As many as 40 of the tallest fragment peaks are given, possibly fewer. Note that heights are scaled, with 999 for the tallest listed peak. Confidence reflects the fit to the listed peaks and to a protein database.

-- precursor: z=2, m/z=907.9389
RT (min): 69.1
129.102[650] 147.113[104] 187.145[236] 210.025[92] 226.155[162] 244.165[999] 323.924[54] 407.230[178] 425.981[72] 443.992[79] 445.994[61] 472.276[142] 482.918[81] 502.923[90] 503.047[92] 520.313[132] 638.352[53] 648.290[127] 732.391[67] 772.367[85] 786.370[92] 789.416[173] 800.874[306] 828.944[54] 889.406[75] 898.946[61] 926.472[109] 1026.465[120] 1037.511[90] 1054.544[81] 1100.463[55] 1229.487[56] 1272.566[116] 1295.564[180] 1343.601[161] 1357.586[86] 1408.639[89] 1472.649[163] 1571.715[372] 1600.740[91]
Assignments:
| m/z | ion |
|---|---|
| 129.102 | y1-H2O |
| 147.113 | y1 |
| 187.145 | a2 |
| 226.155 | y2-H2O |
| 244.165 | y2 |
| 407.230 | y3 |
| 472.276 | b4 |
| 520.313 | y4 |
| 648.290 | b12^2+ |
| 732.391 | y6 |
| 789.416 | y7 |
| 800.874 | y14^2+ |
| 889.406 | b8 |
| 926.472 | y8 |
| 1026.465 | b9 |
| 1037.511 | y9-NH3 |
| 1272.566 | y11 |
| 1295.564 | b12 |
| 1343.601 | y12 |
| 1408.639 | b13 |
| 1472.649 | y13 |
| 1571.715 | b14 |
| 1600.740 | y14 |
Call: TLKEACDQHGPDLYPK, 80%; alternatively TLKEACDQHGPDIYPK, 20%
The I/L forms fit the peaks equally well.
Measured neutral mass: 1813.863 Da

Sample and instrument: Species in the dataset: Homo sapiens and Mus musculus. Digestion enzyme: trypsin. Instrument = Q Exactive.